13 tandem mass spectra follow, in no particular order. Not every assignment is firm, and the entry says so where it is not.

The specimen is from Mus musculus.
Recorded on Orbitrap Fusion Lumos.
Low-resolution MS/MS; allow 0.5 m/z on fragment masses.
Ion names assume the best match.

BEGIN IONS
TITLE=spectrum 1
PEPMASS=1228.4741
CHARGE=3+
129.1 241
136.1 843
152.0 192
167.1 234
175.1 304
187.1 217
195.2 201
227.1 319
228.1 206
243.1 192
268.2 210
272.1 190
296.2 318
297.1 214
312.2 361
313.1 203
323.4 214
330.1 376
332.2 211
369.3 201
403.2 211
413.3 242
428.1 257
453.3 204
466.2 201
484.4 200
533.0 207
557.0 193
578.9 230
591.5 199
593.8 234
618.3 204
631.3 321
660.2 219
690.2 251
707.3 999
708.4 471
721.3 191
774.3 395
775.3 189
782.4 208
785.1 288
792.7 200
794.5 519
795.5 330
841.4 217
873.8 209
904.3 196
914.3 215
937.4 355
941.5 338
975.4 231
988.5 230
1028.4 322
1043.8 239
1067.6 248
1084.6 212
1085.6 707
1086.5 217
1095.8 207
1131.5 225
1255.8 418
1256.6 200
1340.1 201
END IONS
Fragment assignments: none made
Ranked matches: unidentified
Measured neutral mass: 3682.400 Da

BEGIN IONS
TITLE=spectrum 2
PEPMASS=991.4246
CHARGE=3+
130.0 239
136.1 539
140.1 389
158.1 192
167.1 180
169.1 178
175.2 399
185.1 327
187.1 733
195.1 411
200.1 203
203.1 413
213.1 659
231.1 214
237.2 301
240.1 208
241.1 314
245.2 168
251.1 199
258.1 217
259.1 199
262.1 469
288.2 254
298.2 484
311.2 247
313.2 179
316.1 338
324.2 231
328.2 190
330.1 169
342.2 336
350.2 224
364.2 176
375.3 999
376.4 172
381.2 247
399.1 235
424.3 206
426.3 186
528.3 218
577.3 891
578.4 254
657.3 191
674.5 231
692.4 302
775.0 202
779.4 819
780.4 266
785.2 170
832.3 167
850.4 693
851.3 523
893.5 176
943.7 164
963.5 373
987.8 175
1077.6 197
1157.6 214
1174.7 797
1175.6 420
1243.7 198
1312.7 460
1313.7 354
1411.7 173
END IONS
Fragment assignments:
mz,ion
158.1,y1-NH3
175.2,y1
203.1,a2
213.1,b2-H2O
231.1,b2
245.2,y2-NH3
262.1,y2
342.2,b3-H2O
375.3,y3
376.4,y3 M+1
399.1,b4-H2O
528.3,b5-H2O
577.3,y5
578.4,y5 M+1
657.3,b6-H2O
692.4,y6
779.4,y7
780.4,y7 M+1
832.3,y8-H2O
850.4,y8
963.5,y9
1077.6,y10
1157.6,y11-NH3
1174.7,y11
1175.6,y11 M+1
1243.7,y12-H3PO4
Ranked matches:
1) ETEGEEQAQLLHVS(+79.97)S(+79.97)PNLASDSDLSR | more likely than not, 75%
2) ET(+79.97)EGEEQAQLLHVSS(+79.97)PNLASDSDLSR | less likely, 20%
Taxon: Mus musculus
Measured neutral mass: 2971.252 Da

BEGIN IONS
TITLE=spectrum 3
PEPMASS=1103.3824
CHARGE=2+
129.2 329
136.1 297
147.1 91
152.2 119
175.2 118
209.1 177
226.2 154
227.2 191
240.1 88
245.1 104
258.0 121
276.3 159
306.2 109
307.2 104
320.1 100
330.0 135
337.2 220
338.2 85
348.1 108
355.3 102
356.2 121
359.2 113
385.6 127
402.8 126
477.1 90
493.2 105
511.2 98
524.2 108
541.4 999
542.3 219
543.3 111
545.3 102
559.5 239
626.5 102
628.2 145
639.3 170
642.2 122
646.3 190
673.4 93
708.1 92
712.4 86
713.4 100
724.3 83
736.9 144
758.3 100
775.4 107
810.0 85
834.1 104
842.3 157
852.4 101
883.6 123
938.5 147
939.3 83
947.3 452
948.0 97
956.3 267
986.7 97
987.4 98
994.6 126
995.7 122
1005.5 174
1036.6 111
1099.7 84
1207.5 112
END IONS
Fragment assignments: none made
Ranked matches: none found
Measured neutral mass: 2204.750 Da

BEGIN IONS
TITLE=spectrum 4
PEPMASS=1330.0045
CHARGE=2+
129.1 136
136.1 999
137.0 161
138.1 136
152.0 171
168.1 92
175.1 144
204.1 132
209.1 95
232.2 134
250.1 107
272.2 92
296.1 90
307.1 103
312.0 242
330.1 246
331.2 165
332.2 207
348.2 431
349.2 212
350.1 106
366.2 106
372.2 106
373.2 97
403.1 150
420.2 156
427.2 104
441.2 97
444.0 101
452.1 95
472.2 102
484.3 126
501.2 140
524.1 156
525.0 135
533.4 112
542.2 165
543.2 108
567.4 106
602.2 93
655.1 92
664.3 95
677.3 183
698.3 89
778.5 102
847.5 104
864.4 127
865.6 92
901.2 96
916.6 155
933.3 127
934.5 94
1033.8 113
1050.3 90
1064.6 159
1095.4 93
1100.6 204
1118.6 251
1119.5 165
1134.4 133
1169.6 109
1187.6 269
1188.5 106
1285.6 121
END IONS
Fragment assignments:
mz,ion
136.1,b3-H3PO4 2+
175.1,y1
349.2,y3
420.2,y4
452.1,b4-H2O
501.2,b5-H3PO4
533.4,y5
602.2,b6-H3PO4
677.3,y7
778.5,y8
847.5,y9-H2O
1050.3,b10-H3PO4
1095.4,y20 2+
1118.6,y12-H3PO4
1285.6,y13-H3PO4
Ranked matches:
1) S(+79.97)NSTETLS(+79.97)PAKS(+79.97)PSS(+79.97)STGSIASSR | about even, 45%
2) S(+79.97)NSTETLS(+79.97)PAKS(+79.97)PSSS(+79.97)TGSIASSR | less likely, 15%
3) SNST(+79.97)ETLS(+79.97)PAKS(+79.97)PSSS(+79.97)TGSIASSR | less likely, 15%
4) S(+79.97)NSTETLS(+79.97)PAKS(+79.97)PS(+79.97)SSTGSIASSR | less likely, 10%
Taxon: Mus musculus
Measured neutral mass: 2657.994 Da

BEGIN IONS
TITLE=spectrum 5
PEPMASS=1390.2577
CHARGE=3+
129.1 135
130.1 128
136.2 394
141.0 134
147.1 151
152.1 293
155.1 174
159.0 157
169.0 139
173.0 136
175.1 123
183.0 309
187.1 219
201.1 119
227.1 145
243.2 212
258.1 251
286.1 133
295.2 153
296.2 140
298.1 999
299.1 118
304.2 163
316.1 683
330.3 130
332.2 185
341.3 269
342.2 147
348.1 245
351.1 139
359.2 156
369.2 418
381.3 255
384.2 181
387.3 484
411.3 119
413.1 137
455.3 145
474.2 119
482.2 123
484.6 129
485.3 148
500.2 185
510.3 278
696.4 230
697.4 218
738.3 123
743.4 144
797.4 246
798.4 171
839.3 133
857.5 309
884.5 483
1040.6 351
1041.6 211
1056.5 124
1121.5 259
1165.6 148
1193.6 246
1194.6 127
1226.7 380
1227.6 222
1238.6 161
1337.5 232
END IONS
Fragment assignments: none made
Ranked matches: no confident match
Measured neutral mass: 4167.751 Da

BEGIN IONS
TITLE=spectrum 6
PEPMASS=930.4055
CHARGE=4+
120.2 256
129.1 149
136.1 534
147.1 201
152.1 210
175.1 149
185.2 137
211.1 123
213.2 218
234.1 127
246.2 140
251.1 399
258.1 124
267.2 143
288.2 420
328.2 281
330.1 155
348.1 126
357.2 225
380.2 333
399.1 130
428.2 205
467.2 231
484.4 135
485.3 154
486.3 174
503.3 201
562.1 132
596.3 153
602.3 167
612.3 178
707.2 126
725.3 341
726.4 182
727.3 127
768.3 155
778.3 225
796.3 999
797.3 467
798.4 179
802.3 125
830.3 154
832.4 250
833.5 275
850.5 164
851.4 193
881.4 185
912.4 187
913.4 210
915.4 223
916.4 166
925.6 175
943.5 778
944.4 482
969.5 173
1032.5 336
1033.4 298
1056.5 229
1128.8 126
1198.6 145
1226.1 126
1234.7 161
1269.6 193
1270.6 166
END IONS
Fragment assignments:
mz,ion
120.2,F immonium
129.1,y1-H2O
136.1,Y immonium
147.1,y1
234.1,b4 2+ or b2-NH3
246.2,y2
251.1,b2
357.2,y3-H2O
380.2,b3
467.2,b4
485.3,y4-H2O
486.3,y4-NH3
503.3,y4
596.3,b5
602.3,y5
707.2,b6-H2O
725.3,b6
726.4,b6 M+1
768.3,a7
778.3,b7-H2O
796.3,b7
797.3,b7 M+1
915.4,a8
943.5,b8
944.4,b8 M+1
1032.5,y17-H3PO4 2+
1056.5,b9
1234.7,y21-H3PO4 2+
1269.6,y11
1270.6,y11 M+1
Ranked matches:
1) LHESEEAFIPDDSSQYRT(+79.97)PS(+79.97)PGEQQQVQEVK | about even, 50%
2) LHESEEAFIPDDSS(+79.97)QYRT(+79.97)PSPGEQQQVQEVK | less likely, 15%
3) LHESEEAFIPDDS(+79.97)SQYRT(+79.97)PSPGEQQQVQEVK | less likely, 10%
4) LHESEEAFIPDDSS(+79.97)QYRTPS(+79.97)PGEQQQVQEVK | less likely, 10%
Taxon: Mus musculus
Measured neutral mass: 3717.593 Da

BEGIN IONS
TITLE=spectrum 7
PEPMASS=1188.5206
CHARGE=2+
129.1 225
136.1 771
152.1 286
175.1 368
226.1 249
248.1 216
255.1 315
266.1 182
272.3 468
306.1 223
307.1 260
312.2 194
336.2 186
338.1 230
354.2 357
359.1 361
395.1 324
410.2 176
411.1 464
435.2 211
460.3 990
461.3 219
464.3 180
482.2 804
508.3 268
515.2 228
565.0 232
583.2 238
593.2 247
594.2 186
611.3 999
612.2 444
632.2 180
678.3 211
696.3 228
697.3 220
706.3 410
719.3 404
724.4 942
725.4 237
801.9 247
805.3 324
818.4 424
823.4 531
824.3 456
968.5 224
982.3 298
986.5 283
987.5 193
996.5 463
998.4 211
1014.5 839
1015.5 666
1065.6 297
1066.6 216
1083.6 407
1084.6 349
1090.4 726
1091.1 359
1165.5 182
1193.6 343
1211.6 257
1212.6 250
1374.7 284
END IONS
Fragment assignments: none made
Ranked matches: not identified
Measured neutral mass: 2375.027 Da

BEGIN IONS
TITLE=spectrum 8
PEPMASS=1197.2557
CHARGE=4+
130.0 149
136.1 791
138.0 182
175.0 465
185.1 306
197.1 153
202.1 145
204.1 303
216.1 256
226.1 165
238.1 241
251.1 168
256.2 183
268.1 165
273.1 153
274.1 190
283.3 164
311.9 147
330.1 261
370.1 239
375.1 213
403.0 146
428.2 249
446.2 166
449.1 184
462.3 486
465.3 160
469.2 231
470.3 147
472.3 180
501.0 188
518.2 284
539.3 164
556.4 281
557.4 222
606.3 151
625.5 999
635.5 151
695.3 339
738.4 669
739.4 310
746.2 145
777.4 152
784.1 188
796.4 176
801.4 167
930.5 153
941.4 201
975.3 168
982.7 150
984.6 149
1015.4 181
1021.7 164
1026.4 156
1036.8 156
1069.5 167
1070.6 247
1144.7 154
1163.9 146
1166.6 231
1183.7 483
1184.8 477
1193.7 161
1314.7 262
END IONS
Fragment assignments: none made
Ranked matches: no peptide assigned
Measured neutral mass: 4784.994 Da

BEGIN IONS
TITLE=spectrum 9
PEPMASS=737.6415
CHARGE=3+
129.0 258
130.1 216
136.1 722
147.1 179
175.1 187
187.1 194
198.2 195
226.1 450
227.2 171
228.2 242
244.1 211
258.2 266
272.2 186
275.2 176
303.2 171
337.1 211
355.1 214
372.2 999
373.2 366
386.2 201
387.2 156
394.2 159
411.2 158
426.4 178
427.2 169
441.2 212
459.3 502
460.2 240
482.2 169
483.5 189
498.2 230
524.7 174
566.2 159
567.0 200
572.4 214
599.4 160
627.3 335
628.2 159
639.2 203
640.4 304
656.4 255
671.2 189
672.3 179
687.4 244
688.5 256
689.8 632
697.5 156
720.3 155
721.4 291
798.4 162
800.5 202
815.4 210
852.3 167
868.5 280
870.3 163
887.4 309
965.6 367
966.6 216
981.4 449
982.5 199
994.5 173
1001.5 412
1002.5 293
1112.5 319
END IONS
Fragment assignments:
mz,ion
147.1,y1
258.2,y2-NH3
275.2,y2
372.2,y3
373.2,y3 M+1
459.3,y4
498.2,b5
572.4,y5
627.3,b6
628.2,b6 M+1
687.4,y6
689.8,b13-H2O 2+
798.4,y7-NH3
815.4,y7
870.3,b9-H3PO4
1001.5,y9
1002.5,y9 M+1
1112.5,b11-H3PO4
Ranked matches:
1) SESHGES(+79.97)SSELGEQDLSPQK | less likely, 35%
2) SESHGESSS(+79.97)ELGEQDLSPQK | less likely, 30%
3) SESHGESS(+79.97)SELGEQDLSPQK | less likely, 30%
Taxon: Mus musculus
Measured neutral mass: 2209.903 Da

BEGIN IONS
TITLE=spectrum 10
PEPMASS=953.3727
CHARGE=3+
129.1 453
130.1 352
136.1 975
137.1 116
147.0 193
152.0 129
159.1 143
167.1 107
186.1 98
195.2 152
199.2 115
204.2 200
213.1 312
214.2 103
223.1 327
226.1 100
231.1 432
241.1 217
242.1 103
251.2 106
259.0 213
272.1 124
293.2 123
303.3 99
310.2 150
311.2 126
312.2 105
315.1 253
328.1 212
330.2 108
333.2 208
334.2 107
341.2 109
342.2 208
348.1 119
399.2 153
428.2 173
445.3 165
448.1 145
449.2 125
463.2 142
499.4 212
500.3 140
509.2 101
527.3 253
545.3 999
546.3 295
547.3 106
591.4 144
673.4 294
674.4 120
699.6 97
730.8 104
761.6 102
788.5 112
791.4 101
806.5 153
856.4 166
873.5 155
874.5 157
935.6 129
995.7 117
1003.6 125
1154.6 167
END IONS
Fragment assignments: none made
Ranked matches: no reliable match
Measured neutral mass: 2857.096 Da

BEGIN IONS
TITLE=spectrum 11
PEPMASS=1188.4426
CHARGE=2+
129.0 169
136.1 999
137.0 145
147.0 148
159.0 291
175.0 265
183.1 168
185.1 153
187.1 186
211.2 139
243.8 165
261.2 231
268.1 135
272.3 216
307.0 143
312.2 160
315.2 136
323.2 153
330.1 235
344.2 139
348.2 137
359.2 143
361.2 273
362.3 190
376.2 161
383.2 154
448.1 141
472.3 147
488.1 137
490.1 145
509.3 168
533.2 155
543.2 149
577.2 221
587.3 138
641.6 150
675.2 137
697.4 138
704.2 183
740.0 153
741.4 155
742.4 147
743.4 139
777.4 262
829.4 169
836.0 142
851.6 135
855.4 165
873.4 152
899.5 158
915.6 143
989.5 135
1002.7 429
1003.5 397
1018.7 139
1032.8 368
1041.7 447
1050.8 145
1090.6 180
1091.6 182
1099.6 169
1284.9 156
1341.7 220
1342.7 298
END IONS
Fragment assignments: none made
Ranked matches: unknown
Measured neutral mass: 2374.871 Da

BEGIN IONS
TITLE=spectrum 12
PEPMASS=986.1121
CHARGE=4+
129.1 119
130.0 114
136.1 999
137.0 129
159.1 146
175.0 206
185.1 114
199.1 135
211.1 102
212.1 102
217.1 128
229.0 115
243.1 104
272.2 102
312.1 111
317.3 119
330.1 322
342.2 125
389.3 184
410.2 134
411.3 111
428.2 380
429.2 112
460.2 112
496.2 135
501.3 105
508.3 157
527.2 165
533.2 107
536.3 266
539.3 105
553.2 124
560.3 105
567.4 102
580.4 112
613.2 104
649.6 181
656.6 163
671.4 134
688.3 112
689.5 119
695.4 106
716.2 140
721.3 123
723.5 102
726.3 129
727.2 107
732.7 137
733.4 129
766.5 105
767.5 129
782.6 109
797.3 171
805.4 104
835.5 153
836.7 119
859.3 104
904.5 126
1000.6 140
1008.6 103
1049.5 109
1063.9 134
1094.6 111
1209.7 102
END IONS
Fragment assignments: none made
Ranked matches: unidentified
Measured neutral mass: 3940.419 Da

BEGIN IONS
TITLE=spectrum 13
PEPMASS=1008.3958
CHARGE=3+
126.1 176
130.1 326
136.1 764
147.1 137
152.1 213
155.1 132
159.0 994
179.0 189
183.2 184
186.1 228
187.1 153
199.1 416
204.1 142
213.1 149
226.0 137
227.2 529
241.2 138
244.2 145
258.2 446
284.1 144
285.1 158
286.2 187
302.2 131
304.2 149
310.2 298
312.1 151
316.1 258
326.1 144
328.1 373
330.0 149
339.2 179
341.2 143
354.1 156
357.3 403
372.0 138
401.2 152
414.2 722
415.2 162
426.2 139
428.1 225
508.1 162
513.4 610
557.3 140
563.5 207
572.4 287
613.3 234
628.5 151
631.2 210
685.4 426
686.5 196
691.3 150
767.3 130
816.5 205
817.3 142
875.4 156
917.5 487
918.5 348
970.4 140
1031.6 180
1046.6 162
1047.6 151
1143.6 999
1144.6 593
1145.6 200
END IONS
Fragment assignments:
mz,ion
130.1,y1-NH3
147.1,y1
159.0,W immonium
258.2,a2
286.2,b2
357.3,y3
401.2,b3
414.2,y4
415.2,y4 M+1
513.4,y5
557.3,b5-H3PO4
572.4,y11 2+
628.5,y6
685.4,y7
686.5,y7 M+1
691.3,y13 2+
816.5,y8
917.5,y9
918.5,y9 M+1
1046.6,y10
1143.6,y11
1144.6,y11 M+1
Ranked matches:
1) WVDSS(+79.97)PENSGSDWDS(+79.97)APETMGDVGPLK | less likely, 35%
2) WVDSS(+79.97)PENS(+79.97)GSDWDSAPETMGDVGPLK | less likely, 20%
3) WVDSS(+79.97)PENSGS(+79.97)DWDSAPETMGDVGPLK | less likely, 15%
4) WVDS(+79.97)SPENSGSDWDS(+79.97)APETMGDVGPLK | less likely, 10%
Measured neutral mass: 3022.166 Da